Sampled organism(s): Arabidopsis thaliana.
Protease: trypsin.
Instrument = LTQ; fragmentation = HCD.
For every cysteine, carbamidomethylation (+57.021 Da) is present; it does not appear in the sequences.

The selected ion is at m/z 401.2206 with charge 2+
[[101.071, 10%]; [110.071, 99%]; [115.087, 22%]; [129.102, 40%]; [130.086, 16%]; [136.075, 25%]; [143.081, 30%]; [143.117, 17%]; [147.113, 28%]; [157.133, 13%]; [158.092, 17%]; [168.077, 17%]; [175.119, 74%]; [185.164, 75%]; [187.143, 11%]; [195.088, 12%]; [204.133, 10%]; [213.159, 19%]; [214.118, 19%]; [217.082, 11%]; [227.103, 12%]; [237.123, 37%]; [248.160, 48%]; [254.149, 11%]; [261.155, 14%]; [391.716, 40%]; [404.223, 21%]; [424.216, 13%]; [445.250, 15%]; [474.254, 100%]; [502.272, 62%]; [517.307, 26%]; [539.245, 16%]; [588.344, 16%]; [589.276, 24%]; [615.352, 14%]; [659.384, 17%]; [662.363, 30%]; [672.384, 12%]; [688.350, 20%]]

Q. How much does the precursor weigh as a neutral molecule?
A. 800.427 Da; that is (m/z − 1.00728) times 2.

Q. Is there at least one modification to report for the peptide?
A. No, none to report.

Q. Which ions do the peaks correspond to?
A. y1 (147.11), y2 (248.16), y4 (474.25), y5 (589.28), y6 (688.35), b2 (213.16), y1-H2O (129.10), y1-NH3 (130.09), a2 (185.16)

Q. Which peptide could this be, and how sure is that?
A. IVDPETK
Conf.: very high